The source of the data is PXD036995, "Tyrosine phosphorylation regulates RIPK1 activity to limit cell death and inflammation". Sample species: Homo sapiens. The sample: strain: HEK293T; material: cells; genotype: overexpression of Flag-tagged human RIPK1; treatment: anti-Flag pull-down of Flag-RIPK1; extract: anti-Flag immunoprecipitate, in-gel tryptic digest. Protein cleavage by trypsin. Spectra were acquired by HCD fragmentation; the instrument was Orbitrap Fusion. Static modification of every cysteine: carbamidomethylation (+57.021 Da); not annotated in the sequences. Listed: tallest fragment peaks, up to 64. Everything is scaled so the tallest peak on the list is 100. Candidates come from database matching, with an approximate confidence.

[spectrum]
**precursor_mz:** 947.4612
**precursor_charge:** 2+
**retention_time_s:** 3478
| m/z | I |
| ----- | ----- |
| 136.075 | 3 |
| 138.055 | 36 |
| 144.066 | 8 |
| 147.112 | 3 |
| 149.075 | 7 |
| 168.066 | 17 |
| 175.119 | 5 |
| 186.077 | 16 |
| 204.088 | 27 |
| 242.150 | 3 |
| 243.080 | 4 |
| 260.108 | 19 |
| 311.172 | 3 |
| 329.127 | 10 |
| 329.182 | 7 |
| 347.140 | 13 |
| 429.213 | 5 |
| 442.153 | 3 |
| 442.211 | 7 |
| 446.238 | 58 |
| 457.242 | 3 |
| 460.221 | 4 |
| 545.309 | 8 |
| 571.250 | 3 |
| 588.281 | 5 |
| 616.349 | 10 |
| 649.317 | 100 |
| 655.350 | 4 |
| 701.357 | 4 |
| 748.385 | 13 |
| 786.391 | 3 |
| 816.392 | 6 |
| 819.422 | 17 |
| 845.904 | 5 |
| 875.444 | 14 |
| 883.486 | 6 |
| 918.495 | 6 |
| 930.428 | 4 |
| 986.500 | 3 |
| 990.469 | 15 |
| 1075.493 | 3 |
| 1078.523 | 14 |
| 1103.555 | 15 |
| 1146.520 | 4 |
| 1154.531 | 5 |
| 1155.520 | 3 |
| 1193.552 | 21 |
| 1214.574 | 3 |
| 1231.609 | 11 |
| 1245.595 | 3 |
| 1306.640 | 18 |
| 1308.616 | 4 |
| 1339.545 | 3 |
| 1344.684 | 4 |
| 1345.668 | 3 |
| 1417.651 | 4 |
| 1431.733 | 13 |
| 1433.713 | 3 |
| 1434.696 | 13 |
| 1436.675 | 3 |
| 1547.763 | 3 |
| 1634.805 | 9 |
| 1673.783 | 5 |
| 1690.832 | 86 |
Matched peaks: 138.055 oxonium HexNAc fragment, 144.066 oxonium HexNAc fragment, 168.066 oxonium HexNAc-2H2O, 175.119 y1, 186.077 oxonium HexNAc-H2O, 204.088 oxonium HexNAc, 242.150 LQ internal, 243.080 b2-NH3, 260.108 b2, 311.172 QSL-H2O internal, 329.127 b3-H2O, 329.182 QSL internal, 347.140 b3, 429.213 y4-NH3, 442.211 b4-H2O, 446.238 y4, 457.242 QSLQ internal, 460.221 b4, 545.309 y5, 571.250 b5-NH3, 588.281 b5, 616.349 y6, 701.357 b6, 816.392 b7, 845.904 Y0 2+, 875.444 y8, 990.469 y9, 1075.493 b9, 1103.555 y10, 1146.520 b10, 1214.574 y11-NH3, 1231.609 y11, 1245.595 b11, 1344.684 y12, 1431.733 y13, 1690.832 Y0
Match: MQSLQLDCVAVPSSR and O-linked sugar of composition HexNAc1 (+203.079 Da), position not fixed by the fragments - 0.90
Precursor neutral mass: 1892.908 Da